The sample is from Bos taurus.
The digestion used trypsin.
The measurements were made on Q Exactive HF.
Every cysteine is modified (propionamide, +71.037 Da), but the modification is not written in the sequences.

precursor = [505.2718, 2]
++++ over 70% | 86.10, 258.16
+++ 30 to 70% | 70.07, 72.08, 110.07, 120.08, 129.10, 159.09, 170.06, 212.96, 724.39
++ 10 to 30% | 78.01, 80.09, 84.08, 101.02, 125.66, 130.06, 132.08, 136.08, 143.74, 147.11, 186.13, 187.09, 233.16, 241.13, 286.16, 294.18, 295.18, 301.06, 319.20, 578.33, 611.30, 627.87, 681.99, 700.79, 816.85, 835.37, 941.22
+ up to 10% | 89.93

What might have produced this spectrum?
WVLYETAK - 0.95

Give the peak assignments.
72.08,imm(V)
84.08,imm(K-NH3)
86.10,imm(L/I)
129.10,y1-H2O
136.08,imm(Y)
147.11,y1
159.09,imm(W)
258.16,a2
286.16,b2
319.20,y3
611.30,y5
724.39,y6

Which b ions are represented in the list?
b2.

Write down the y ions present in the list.
y1, y3, y5 and y6.

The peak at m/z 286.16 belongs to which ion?
Ion: b2. m/z: 286.16. Corresponds to the first 2 residues (WV), charge 1+.